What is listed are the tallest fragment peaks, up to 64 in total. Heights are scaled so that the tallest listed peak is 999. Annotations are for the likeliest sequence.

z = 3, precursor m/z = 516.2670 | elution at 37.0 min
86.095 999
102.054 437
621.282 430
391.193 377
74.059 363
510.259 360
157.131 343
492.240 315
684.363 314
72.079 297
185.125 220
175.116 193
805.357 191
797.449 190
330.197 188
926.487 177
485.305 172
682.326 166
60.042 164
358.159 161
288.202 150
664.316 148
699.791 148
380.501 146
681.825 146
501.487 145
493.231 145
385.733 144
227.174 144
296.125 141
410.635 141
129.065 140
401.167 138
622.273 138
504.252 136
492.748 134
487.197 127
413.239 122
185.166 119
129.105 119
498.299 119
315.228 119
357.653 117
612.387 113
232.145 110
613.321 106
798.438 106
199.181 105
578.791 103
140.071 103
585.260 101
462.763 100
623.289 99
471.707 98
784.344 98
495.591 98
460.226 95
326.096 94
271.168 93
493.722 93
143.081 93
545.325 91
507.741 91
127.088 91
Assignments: [(72.079, "imm(V)"), (74.059, "imm(T)"), (86.095, "imm(L/I)"), (102.054, "imm(E)"), (157.131, "a2"), (175.116, "y1"), (185.125, "b2"), (358.159, "int(EDL)"), (391.193, "y3"), (487.197, "int(EDLE)"), (492.240, "y4"), (498.299, "int(LVRE)"), (510.259, "parent-H2O^3"), (578.791, "b10^2"), (621.282, "y5"), (623.289, "y10-H2O^2"), (681.825, "y11^2"), (682.326, "y11^2 M+1"), (684.363, "b6"), (797.449, "b7"), (926.487, "b8")]
Top hit: ALVREDLEETTDR
Est. probability: 0.99
Modified residues: none; Calculated monoisotopic mass: 1545.7635 Da; Precursor error: +10.1 ppm; Share of listed intensity explained: 53%; Bonds covered: 7 of 12; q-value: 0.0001; From protein: Endoglucanase (frvX, I3R2Q9); Protein positions: 26-38; Taxon: Haloferax mediterranei

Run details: The material is from Haloferax mediterranei ATCC 33500. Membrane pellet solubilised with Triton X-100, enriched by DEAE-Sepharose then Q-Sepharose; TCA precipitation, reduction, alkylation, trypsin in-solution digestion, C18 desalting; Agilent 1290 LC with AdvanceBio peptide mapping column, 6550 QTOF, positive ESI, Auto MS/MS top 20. Sample conditions: strain: R-4 (ATCC 33500); material: membrane fraction (detergent micelles); genotype: wild type; treatment: anaerobic with 50 mM nitrate (denitrifying); time: 6 days anaerobic incubation; medium: 20% salt water with 0.5% yeast extract; extract: Triton X-100 solubilised membrane proteins; method: reversed-phase peptide LC, positive ESI QTOF, Auto MS/MS. Digested with trypsin. For these spectra the fragmentation method was CID.